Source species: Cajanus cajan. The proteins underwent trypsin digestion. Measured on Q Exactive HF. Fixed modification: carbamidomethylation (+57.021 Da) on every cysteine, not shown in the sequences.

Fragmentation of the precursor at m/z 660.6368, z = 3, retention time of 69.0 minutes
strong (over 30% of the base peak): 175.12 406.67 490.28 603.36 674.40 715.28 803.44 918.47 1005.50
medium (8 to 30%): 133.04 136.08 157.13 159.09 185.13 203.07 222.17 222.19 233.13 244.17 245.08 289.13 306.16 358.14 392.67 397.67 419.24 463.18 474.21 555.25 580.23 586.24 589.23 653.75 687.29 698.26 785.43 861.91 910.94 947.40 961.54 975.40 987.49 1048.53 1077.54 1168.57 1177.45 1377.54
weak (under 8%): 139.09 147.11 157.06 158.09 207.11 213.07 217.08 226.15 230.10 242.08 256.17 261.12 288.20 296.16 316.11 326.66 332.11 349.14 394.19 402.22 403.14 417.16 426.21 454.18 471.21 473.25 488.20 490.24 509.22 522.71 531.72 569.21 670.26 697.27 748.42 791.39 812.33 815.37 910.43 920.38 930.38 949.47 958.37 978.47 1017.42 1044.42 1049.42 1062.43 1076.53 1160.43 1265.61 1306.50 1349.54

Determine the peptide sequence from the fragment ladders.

Converting the precursor at m/z 660.6368 (3+) to neutral mass gives 1978.889 Da.

y series (read from the C-terminus; start 19.018, water plus a proton):
y1 175.12: +156.10 = R
y2 306.16: +131.04 = M
y3 419.24: +113.08 = L/I
y4 490.28: +71.04 = A
y5 603.36: +113.08 = L/I
y6 674.40: +71.04 = A
y7 803.44: +129.04 = E
y8 918.47: +115.03 = D
y9 1005.50: +87.03 = S
y10 1168.57: +163.07 = Y
y11 1265.61: +97.04 = P
From the last y ion to the whole peptide (MH+): 714.29 = an unread stretch

The b series is read from the N-terminus and starts from a proton (1.007):
b? 471.21: +470.20 = an unread stretch
b? 586.24: +115.03 = D
b? 715.28: +129.04 = E
b? 812.33: +97.05 = P
b? 975.40: +163.07 = Y
b? 1062.43: +87.03 = S
b? 1177.45: +115.02 = D
b? 1306.50: +129.05 = E
b? 1377.54: +71.04 = A

Reading, N- to C-terminus: {470.20}DEPYSDEALALMR (unresolved stretches are given as masses). L = Leu or Ile.

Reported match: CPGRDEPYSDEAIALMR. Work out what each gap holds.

470.20 Da is C(cam)PGR, whose residues add up to 470.206.
Calculated mass 1978.888 Da; observed 1978.889 Da.

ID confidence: 99%
Annotated peaks: y(1) 175.12, y(2) 306.16, y(3) 419.24, y(4) 490.28, y(5) 603.36, y(6) 674.40, y(7) 803.44, y(8) 918.47, y(9) 1005.50, y(10) 1168.57, y(11) 1265.61, y(15)^2+ 861.91, y(16)^2+ 910.43, b(4) 471.21, b(5) 586.24, b(6) 715.28, b(6)^2+ 358.14, b(7) 812.33, b(7)^2+ 406.67, b(8) 975.40, b(8)^2+ 488.20, b(9) 1062.43, b(9)^2+ 531.72, b(10) 1177.45, b(10)^2+ 589.23, b(11) 1306.50, b(11)^2+ 653.75, b(12) 1377.54, y(1)-NH3 158.09, y(2)-NH3 289.13, y(3)-NH3 402.22, y(4)-NH3 473.25, y(7)-H2O 785.43, y(9)-H2O 987.49, b(4)-NH3 454.18, b(5)-NH3 569.21, b(6)-H2O 697.27, b(6)-NH3 698.26, b(6)-H2O^2+ 349.14, b(7)-H2O^2+ 397.67, b(8)-NH3 958.37, b(9)-H2O 1044.42, b(9)-H2O^2+ 522.71, b(10)-NH3 1160.43, b(10)-H2O^2+ 580.23, a(1) 133.04, a(2) 230.10, a(6) 687.29, a(8) 947.40, a(12) 1349.54, internal AI-CO 157.13, internal AI 185.13, internal SD 203.07, internal DE-CO 217.08, internal PY-CO 233.13, internal DE 245.08, internal AIA 256.17, internal PY 261.12, internal DEA 316.11, internal SDE 332.11, internal SDEA 403.14, internal PGRD 426.21, internal PYSD 463.18, internal PGRDE 555.25, Y immonium 136.08, y(16)^2+ 13C 910.94